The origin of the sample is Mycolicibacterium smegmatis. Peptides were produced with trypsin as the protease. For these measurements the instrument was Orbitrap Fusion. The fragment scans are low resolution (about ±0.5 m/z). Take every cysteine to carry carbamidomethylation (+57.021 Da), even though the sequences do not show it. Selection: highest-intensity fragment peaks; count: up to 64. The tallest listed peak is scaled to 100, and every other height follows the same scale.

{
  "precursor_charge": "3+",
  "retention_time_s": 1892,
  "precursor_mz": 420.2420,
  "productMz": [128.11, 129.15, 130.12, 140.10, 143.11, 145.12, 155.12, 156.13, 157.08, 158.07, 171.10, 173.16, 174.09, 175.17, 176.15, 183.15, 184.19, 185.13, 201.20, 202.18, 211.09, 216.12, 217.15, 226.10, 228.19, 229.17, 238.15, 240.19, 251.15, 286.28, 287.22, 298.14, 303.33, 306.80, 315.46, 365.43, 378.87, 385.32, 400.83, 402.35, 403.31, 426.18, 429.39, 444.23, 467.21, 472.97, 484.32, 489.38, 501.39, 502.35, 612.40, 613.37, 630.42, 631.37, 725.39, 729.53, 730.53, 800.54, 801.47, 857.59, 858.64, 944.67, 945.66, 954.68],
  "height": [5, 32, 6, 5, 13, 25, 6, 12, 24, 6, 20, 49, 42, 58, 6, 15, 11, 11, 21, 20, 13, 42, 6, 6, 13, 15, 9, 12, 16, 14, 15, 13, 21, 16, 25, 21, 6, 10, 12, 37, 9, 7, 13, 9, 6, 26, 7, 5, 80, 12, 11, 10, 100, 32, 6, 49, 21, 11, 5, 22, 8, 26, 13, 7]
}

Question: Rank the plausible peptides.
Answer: NSLSGAVEVVKR, 0.99

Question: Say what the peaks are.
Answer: 175.17 -> y1 | 303.33 -> y2 | 402.35 -> y3 | 501.39 -> y4 | 630.42 -> y5 | 729.53 -> y6 | 365.43 -> y6++ | 800.54 -> y7 | 400.83 -> y7++ | 944.67 -> y9 | 472.97 -> y9++ | 315.46 -> b7++ | 286.28 -> y2-NH3 | 484.32 -> y4-NH3 | 185.13 -> b2-NH3 | 287.22 -> a3 | 385.32 -> y3-NH3 or b4-NH3 | 429.39 -> y8++ or b9++ | 612.40 -> b7-NH3 or y5-H2O | 857.59 -> y8 or b9 | 403.31 -> y3 13C | 502.35 -> y4 13C | 631.37 -> y5 13C | 730.53 -> y6 13C | 801.47 -> y7 13C | 945.66 -> y9 13C

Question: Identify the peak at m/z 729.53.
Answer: The peak at m/z 729.53 is assigned to y6, which represents the last 6 residues (VEVVKR), charge 1+.

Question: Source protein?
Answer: 2,3,4,5-tetrahydropyridine-2,6-dicarboxylate N-succinyltransferase (dapD, A0R2G5), residues 289 to 300.

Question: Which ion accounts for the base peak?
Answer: Assignment for m/z 630.42: y5, i.e. the last 5 residues (EVVKR), charge 1+.

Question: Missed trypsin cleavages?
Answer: No cut occurred after K11, so the count is 1.